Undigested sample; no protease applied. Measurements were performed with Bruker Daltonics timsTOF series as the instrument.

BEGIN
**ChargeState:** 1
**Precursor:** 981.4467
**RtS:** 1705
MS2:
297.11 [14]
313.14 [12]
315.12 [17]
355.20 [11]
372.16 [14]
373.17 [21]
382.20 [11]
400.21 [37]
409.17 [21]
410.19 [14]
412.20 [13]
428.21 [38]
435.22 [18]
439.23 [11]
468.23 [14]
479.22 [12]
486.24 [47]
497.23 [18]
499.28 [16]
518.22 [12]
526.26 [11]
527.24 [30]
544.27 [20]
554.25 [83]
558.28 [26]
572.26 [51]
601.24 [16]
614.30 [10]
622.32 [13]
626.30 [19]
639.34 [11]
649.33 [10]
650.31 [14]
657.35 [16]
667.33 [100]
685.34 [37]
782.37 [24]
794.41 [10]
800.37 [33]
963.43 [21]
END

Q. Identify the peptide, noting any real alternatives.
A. GEGAIGSLDY (confidence 99%)

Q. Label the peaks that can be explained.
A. y(2) = 297.11, y(3) = 410.19, y(4) = 497.23, y(5) = 554.25, y(6) = 667.33, b(4) = 315.12, b(5) = 428.21, b(7) = 572.26, b(8) = 685.34, b(9) = 800.37, y(4)-18 = 479.22, y(6)-18 = 649.33, b(9)-18 = 782.37, a(5) = 400.21, a(7) = 544.27, a(8) = 657.35, p-18 = 963.43, internal GSLD = 373.17